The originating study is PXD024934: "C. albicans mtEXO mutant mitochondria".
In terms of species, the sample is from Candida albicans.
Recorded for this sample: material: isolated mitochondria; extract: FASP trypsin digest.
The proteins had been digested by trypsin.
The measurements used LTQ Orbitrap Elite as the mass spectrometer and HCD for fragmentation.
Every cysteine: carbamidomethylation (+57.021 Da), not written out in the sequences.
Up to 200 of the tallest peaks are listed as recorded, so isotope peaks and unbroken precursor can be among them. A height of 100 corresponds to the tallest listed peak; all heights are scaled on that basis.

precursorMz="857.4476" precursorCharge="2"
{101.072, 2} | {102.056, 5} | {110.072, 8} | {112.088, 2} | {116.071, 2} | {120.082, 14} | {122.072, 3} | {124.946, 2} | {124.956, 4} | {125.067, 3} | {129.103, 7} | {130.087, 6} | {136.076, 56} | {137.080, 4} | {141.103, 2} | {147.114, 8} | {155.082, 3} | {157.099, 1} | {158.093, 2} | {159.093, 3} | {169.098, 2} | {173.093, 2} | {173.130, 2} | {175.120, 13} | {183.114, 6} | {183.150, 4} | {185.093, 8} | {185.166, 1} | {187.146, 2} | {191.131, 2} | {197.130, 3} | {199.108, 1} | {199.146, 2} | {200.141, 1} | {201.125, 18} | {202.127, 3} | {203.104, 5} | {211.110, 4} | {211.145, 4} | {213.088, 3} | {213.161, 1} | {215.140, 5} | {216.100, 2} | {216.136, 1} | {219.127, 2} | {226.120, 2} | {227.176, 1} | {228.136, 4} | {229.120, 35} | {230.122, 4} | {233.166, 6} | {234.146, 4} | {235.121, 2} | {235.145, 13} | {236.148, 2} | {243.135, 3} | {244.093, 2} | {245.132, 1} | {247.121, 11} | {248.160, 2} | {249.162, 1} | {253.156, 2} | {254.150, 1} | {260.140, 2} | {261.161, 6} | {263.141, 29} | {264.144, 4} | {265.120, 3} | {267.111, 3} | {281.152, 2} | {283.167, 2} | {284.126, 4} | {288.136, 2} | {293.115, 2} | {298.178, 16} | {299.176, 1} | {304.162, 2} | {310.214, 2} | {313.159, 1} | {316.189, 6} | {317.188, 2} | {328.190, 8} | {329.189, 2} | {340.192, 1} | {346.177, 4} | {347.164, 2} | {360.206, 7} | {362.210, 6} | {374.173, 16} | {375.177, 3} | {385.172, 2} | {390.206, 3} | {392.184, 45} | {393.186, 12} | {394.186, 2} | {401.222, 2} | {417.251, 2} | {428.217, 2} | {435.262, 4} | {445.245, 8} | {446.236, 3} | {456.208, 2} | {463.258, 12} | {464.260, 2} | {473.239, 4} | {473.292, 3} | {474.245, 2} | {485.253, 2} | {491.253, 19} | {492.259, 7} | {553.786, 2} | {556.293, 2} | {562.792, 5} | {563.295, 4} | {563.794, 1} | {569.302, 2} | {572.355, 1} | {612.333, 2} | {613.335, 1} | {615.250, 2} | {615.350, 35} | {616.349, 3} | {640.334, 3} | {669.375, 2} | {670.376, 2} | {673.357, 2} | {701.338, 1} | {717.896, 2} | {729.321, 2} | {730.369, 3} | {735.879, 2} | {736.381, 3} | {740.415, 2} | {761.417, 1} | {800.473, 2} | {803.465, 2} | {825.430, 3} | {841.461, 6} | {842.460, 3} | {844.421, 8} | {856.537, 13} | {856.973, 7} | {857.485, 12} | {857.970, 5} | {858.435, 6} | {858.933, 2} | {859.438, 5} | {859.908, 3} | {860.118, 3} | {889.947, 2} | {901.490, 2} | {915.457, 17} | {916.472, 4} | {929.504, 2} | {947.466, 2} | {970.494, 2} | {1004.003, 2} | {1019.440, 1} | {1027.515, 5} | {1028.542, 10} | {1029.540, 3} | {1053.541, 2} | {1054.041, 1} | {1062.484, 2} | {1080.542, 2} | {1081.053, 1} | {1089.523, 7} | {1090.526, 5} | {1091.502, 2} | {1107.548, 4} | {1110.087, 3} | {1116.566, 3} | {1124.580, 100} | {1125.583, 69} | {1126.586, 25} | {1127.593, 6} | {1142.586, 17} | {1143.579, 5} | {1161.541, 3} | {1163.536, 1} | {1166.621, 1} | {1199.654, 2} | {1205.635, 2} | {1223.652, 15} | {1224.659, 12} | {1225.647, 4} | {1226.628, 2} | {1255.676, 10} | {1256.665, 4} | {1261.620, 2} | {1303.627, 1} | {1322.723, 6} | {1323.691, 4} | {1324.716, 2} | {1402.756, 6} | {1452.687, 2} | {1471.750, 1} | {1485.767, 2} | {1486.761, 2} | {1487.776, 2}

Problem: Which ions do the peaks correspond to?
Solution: y1 at 175.120, y3 at 485.253, y4 at 556.293, y5 at 669.375, y6 at 740.415, y7 at 841.461, y8 at 970.494, y9 at 1027.515, y10 at 1124.580, y10++ at 562.792, y11 at 1223.652, y11++ at 612.333, y12 at 1322.723, y13 at 1485.767, b2 at 229.120, b3 at 392.184, b4 at 491.253, y1-NH3 at 158.093, y10-NH3 at 1107.548, y10-H2O++ at 553.786, y11-H2O at 1205.635, b2-H2O at 211.110, b3-H2O at 374.173, b4-H2O at 473.239, a1 at 102.056, a2 at 201.125, a4 at 463.258, PG internal at 155.082, TA internal at 173.093, VP internal at 197.130, VV internal at 199.146, VY-CO internal at 235.145, VPG internal at 254.150, VY internal at 263.141, PGE internal at 284.126, VYV internal at 362.210, PGET internal at 385.172, immonium R-NH3 at 112.088, immonium F at 120.082, immonium Y at 136.076, immonium Y 13C at 137.080, a2 13C at 202.127, b2 13C at 230.122, VY-CO internal 13C at 236.148, VY internal 13C at 264.144, b3-H2O 13C at 375.177, b3 13C at 393.186, b3 13C2 at 394.186, a4 13C at 464.260, b4-H2O 13C at 474.245, b4 13C at 492.259, y10++ 13C at 563.295, y10++ 13C2 at 563.794, y5 13C at 670.376, y7 13C at 842.460, y10 13C at 1125.583, y10 13C2 at 1126.586, y10 13C3 at 1127.593, y11 13C at 1224.659, y13 13C at 1486.761, y13 13C2 at 1487.776

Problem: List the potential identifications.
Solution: EVYVVPGETALAFYR
Assignment confidence: 99%

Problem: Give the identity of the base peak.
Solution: Peak m/z 1124.580 -> y10: the last 10 residues (PGETALAFYR), charge 1+.

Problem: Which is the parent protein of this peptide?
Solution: Cox11p (COX11, Q59PA0), residues 158 to 172.

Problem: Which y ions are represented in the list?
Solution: y1, y3, y4, y5, y6, y7, y8, y9, y10, y11, y12 and y13.

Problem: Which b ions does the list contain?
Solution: b2, b3 and b4.